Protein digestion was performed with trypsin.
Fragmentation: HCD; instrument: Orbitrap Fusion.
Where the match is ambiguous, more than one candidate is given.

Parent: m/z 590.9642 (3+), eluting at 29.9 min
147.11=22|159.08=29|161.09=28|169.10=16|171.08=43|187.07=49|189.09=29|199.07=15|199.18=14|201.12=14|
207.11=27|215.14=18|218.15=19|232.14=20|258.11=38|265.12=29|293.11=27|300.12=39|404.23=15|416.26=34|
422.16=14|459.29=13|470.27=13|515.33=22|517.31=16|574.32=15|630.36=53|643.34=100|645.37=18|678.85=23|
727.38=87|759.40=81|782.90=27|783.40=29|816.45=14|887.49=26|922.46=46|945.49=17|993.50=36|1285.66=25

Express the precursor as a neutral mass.
(m/z − 1.00728) × 3 = 1769.871 Da.

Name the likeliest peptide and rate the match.
1. TSEPAPDKEELDQLAK [99%]

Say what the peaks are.
147.11 y1 +K, 218.15 y2 +A, 459.29 y4 +QL, 574.32 y5 +D, 816.45 y7 +EL, 945.49 y8 +E, 1285.66 y11 +PDK, 643.34 y11++, 678.85 y12++ +A, 727.38 y13++ +P, 189.09 b2 +TS, 201.12 y2-NH3, 782.90 y14-H2O++, 171.08 b2-H2O, 300.12 b3-H2O, 161.09 a2, 169.10 internal PA, 783.40 y14-H2O++ 13C

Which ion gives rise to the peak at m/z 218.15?
The m/z 218.15 peak is y2, meaning the last 2 residues (AK), charge 1+.

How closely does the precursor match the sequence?
Calc. m/z 590.9634, error +1.4 ppm.

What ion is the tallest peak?
The peak at m/z 643.34 comes from y11++, that is, the last 11 residues (PDKEELDQLAK), charge 2+.